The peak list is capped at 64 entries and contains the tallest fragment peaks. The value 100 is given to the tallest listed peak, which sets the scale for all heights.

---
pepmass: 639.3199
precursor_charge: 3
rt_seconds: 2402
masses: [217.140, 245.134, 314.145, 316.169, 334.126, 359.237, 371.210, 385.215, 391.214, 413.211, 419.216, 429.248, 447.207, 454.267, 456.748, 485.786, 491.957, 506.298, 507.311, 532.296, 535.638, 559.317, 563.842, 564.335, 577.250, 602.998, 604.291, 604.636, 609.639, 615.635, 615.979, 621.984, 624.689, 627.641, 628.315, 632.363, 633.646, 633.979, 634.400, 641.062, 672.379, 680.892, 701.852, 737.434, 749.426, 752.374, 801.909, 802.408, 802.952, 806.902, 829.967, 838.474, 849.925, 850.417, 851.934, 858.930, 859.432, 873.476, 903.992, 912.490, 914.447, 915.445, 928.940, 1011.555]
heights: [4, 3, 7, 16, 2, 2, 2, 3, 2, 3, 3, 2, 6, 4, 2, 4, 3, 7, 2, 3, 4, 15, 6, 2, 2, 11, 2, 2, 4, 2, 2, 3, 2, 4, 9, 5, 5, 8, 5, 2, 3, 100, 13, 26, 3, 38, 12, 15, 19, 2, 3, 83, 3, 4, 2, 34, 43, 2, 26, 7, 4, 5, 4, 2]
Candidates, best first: {"AQNVTFDEVYDKFALR": "very strong"}
PTMs: none
Molecular formula: C87H130N22O27
Calculated mass: 1914.9476 Da
Error: -5.1 ppm
Bonds covered: 10 of 15
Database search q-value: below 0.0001
Ion assignments:
ion	m/z
y14++ 13C	859.43
y12++	752.37
y14++	858.93
y13++ 13C	802.41
y11++	701.85
y13++	801.91
y10++	628.32
p-NH3+++ 13C	633.98
y7	912.49
b3	314.15
y5	634.40
p-NH3+++	633.65
y14-NH3++	850.42
y15-NH3++	914.45
b4	413.21
y6	749.43
a4	385.22
y14-H2O++	849.93
y7++	456.75
y3	359.24
y8	1011.56

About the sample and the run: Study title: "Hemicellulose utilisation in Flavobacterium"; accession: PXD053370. Sample source (organism): Flavobacterium sp. F52. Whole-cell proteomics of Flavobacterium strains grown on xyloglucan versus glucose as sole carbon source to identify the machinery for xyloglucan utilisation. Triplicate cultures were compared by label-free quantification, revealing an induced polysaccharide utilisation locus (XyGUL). The sample: material: whole cells; medium: minimal A medium with glucose. Digestion of the proteins employed trypsin. Instrument: Orbitrap Fusion.